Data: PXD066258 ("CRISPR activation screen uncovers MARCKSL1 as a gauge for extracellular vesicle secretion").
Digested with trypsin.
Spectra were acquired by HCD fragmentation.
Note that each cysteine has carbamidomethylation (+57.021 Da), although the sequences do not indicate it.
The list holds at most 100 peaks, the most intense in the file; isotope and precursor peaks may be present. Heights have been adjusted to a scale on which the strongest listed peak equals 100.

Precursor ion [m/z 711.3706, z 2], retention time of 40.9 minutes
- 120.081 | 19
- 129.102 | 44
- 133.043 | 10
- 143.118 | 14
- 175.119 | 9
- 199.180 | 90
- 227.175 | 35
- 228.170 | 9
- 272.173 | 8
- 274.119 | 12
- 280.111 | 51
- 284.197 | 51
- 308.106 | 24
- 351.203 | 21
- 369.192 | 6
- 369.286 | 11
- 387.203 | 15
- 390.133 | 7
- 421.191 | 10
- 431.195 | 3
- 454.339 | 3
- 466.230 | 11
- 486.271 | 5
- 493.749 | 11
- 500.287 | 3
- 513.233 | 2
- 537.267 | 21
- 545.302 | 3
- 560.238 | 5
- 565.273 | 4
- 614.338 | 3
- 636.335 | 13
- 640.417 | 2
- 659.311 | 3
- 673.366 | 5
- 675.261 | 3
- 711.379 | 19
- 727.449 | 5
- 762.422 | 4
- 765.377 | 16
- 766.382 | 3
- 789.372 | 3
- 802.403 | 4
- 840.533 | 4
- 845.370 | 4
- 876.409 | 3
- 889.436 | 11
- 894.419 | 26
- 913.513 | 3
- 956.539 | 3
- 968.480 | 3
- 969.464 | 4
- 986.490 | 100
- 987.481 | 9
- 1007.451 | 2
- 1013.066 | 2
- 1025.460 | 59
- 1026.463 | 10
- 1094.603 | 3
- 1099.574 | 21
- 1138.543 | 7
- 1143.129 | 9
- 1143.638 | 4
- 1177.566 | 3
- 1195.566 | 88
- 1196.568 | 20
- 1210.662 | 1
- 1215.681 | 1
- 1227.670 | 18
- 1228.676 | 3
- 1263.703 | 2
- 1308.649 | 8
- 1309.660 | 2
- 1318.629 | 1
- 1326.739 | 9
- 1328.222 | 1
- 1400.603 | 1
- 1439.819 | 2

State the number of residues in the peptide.
The peptide is 13 residues long.

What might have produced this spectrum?
IIGIMEEVADGFK
Reliability: 99%

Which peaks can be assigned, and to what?
120.08: F immonium
129.10: y1-H2O
199.18: a2
227.18: b2
284.20: b3
351.20: y3
390.13: internal-MEE
431.20: internal-GIME
466.23: y4
513.23: y9++
537.27: y5
636.34: y6
765.38: y7
766.38: y7 isotope
876.41: y8-H2O
894.42: y8
1007.45: y9-H2O
1025.46: y9
1026.46: y9 isotope
1138.54: y10
1195.57: y11
1196.57: y11 isotope
1308.65: y12
1309.66: y12 isotope

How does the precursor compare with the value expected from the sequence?
Theory gives m/z 711.3709; the error is then -0.4 ppm.

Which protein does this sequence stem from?
DNA mismatch repair protein Msh6 (MSH6, P52701), residues 871 to 883.

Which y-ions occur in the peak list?
y3, y4, y5, y6, y7, y8, y9, y10, y11 and y12.

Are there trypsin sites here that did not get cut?
No.